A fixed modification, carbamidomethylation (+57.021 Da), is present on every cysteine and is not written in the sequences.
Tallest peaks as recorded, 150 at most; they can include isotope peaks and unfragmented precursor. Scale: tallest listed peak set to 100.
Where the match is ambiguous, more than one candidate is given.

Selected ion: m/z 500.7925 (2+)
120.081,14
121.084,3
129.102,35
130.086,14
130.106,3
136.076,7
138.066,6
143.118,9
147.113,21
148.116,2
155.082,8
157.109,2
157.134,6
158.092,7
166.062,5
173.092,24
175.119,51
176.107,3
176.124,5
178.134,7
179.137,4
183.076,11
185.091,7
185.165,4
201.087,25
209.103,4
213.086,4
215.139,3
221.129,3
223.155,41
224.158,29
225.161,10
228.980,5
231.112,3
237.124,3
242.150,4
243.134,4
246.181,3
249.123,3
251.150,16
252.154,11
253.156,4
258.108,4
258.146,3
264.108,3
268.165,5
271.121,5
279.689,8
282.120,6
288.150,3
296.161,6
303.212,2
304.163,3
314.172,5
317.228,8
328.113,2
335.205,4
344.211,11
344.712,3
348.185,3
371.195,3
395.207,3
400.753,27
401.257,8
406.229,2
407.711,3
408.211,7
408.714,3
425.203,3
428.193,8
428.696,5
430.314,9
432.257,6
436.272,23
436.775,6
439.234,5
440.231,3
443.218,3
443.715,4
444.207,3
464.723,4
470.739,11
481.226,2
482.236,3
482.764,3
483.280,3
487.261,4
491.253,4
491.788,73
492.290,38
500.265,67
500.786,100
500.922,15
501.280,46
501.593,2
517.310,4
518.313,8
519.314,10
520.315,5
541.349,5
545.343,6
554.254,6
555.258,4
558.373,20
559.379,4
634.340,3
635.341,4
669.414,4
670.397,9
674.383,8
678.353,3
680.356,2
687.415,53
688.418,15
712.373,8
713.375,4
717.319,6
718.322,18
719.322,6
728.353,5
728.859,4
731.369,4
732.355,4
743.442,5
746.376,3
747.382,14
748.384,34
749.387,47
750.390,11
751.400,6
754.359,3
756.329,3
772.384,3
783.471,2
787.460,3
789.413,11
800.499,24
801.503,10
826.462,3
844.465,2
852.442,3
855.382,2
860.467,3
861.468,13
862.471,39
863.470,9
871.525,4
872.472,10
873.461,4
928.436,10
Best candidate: AELELQK(me)R
Match probability: 75%
Close rivals: EALELQK(me)R (10%)
Ions assigned, taking the likeliest candidate:
175.119	y1
317.228	y2
558.373	y4
279.689	y4(2+)
687.415	y5
344.211	y5(2+)
800.499	y6
400.753	y6(2+)
201.087	b2
314.172	b3
443.218	b4
826.462	b7
157.109	y1-H2O
158.092	y1-NH3
541.349	y4-NH3
335.205	y5-H2O(2+)
783.471	y6-NH3
183.076	b2-H2O
296.161	b3-H2O
425.203	b4-H2O
173.092	a2
491.788	p-H2O(2+)
371.195	internal-ELQ
176.124	y1+i
344.712	y5(2+)+i
401.257	y6(2+)+i
492.290	p-H2O(2+)+i
559.379	y4+i
688.418	y5+i
801.503	y6+i

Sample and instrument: Recorded for this sample: organism: Metallosphaera javensis and Candidatus Micrarchaeota ARM-1; material: whole cells; treatment: co-culture with symbiont ARM-1. Peptides were produced with trypsin as the protease. The peptide ions were fragmented by HCD; the mass spectrometer was Orbitrap Exploris 480.